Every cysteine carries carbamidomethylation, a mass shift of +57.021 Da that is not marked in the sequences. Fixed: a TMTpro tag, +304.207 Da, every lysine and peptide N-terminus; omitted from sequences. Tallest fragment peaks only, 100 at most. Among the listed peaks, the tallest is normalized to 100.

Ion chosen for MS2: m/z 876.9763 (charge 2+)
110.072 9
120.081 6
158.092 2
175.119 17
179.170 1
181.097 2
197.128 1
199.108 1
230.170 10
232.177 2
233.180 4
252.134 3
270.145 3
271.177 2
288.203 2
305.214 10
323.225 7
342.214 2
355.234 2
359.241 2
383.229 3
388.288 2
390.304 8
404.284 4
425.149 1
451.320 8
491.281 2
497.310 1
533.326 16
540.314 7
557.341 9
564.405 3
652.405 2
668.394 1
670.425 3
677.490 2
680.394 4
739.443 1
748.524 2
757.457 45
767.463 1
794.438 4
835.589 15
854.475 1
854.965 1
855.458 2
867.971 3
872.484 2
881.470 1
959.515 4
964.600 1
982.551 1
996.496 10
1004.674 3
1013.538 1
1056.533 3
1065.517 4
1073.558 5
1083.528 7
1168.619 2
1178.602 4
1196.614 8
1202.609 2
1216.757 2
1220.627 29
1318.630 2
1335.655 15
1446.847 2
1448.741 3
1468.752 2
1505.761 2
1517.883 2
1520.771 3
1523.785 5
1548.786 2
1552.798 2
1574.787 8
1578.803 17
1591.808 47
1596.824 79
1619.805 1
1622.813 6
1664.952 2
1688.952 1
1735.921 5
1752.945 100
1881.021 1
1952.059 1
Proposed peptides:
- IDFNSDSLPTAIR	almost certain, 99%
Theoretical neutral mass: 1751.9379 Da | Precursor mass error: +0.1 ppm | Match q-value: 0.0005 | Protein match: Protein transport protein Sec24C isoform X1 (SEC24C, A0A9F5MXI7) | Position in protein: 1043-1055 | Taxon: Python bivittatus
Assigned peaks: 1752.945 [prec] | 757.457 [y7] | 1220.627 [y11] | 175.119 [y1] | 533.326 [b2] | 1335.655 [y12] | 996.496 [b6] | 305.214 [cleaved tag] | 557.341 [y5] | 390.304 [a1] | 1196.614 [b8] | 1083.528 [b7] | 540.314 [y5-NH3] | 120.081 [imm(F)] | 1073.558 [y10] | 959.515 [y9] | 1178.602 [b8-H2O] | 1065.517 [b7-H2O] | 794.438 [b4] | 680.394 [b3] | 670.425 [y6] | 383.229 [int LPTA] | 270.145 [int PTA] | 252.134 [int PTA-H2O] | 1056.533 [y10-NH3] | 867.971 [prec-H2O^2] | 872.484 [y8] | 1168.619 [a8] | 1318.630 [y12-NH3] | 158.092 [y1-NH3] | 288.203 [y2] | 271.177 [y2-NH3] | 359.241 [y3] | 855.458 [y8-NH3] | 1202.609 [y11-H2O] | 652.405 [a3] | 342.214 [y3-NH3] | 739.443 [y7-H2O] | 881.470 [b5] | 854.475 [y8-H2O]

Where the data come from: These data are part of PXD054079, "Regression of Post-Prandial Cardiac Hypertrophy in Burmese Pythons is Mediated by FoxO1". Species: Python bivittatus. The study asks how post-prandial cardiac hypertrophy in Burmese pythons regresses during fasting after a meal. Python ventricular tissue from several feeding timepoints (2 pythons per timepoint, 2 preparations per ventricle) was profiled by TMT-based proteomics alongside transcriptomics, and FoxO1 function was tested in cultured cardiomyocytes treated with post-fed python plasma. Recorded for this sample: material: heart ventricle tissue; mixed: pooled feeding timepoints (TMT multiplex). The peptides come from proteins digested with trypsin. Instrument used: Q Exactive HF-X. Processing: isotope clusters collapsed and converted to charge 1; other peaks left as measured.